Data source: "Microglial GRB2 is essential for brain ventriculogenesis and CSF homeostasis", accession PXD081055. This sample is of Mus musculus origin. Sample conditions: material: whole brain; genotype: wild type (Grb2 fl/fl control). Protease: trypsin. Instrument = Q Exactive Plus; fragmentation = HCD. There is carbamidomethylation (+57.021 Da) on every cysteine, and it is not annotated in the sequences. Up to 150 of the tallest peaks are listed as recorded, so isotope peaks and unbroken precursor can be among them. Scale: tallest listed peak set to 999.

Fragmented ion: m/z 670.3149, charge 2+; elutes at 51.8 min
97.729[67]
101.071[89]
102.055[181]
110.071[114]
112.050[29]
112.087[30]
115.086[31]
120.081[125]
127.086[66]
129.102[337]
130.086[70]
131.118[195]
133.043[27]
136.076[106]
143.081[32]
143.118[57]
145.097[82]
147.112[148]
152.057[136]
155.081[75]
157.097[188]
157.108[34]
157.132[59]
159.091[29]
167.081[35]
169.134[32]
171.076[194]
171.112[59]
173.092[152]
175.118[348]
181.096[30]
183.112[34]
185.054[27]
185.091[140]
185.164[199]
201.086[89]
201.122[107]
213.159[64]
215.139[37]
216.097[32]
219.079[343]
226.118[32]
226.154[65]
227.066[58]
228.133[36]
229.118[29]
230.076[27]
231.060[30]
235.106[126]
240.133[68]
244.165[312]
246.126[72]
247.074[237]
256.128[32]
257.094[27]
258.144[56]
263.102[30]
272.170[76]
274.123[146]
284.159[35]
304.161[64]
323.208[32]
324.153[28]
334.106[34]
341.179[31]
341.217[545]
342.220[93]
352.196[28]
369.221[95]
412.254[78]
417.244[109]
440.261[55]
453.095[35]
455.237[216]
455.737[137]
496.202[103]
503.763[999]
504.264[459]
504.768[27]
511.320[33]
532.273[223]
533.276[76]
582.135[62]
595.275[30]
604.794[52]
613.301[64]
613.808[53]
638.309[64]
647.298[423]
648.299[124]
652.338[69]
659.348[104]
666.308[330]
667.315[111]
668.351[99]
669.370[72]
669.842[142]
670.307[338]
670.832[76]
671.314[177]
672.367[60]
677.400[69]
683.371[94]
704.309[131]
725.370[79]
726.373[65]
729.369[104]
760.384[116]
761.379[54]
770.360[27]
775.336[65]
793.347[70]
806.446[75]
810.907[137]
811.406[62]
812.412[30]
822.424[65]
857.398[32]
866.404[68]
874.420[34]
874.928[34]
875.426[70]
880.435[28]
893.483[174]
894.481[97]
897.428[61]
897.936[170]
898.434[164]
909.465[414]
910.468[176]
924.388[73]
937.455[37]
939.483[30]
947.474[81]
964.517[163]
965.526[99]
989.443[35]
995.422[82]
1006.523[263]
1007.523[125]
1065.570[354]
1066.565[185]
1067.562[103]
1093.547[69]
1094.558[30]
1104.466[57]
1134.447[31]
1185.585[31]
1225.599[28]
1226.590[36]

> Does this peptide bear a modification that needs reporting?
None.

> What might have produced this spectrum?
DMSPPEGDVAPPK - 99%

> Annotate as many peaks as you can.
102.06 = Imm-E, 129.10 = y1-H2O, 130.09 = y1-NH3, 147.11 = y1, 219.08 = a2, 226.15 = y2-H2O, 244.17 = y2, 247.07 = b2, 323.21 = y3-H2O, 324.15 = int(PPE), 334.11 = b3, 341.22 = y3, 342.22 = y3 isotope, 412.25 = y4, 455.24 = y9 2+, 455.74 = y9 2+ isotope, 496.20 = int(PPEGD), 503.76 = y10 2+, 504.26 = y10 2+ isotope, 504.77 = y10 2+ 2nd isotope, 511.32 = y5, 595.28 = int(PPEGDV), 670.31 = precursor 2+, 683.37 = y7, 909.47 = y9, 910.47 = y9 isotope, 1006.52 = y10, 1007.52 = y10 isotope, 1093.55 = y11, 1094.56 = y11 isotope

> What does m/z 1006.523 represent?
The m/z 1006.523 peak is y10, meaning the last 10 residues (PPEGDVAPPK), charge 1+.